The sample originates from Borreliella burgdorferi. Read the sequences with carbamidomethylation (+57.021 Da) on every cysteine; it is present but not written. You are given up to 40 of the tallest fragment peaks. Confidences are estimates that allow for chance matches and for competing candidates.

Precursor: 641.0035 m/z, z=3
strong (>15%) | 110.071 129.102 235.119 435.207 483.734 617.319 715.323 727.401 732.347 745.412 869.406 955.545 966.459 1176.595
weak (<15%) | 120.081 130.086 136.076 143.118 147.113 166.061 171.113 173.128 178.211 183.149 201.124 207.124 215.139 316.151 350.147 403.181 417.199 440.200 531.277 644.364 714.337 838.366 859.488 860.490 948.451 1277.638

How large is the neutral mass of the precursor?
It comes to 1919.989 Da, via (m/z − 1.00728) × 3.

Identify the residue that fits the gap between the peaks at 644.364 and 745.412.
A gap of 101.048 fits threonine (T), residue mass 101.048.

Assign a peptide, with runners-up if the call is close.
KSISDITPIPHN[Deamidated]GCRPK [99%]

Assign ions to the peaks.
147.113 y1
617.319 y5
732.347 y6
869.406 y7
435.207 y7^2
966.459 y8
483.734 y8^2
1176.595 y10
1277.638 y11
531.277 b5
644.364 b6
745.412 b7
955.545 b9
129.102 y1-H2O
130.086 y1-NH3
715.323 y6-NH3
727.401 b7-H2O
173.128 int. SI-CO
201.124 int. SI
207.124 int. PH-CO
215.139 int. IT
235.119 int. PH
316.151 int. ISD
350.147 int. PHN[Deamidated]
403.181 int. SISD
417.199 int. SDIT
110.071 Imm-H

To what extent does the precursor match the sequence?
The calculated value is m/z 641.0035, and the resulting error is 0.0 ppm.

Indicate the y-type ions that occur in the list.
y1, y5, y6, y7, y8, y10 and y11.

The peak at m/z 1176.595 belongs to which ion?
m/z 1176.595 is labelled y10, which refers to the last 10 residues (PIPHNGCRPK), charge 1+.

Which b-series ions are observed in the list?
b5, b6, b7 and b9.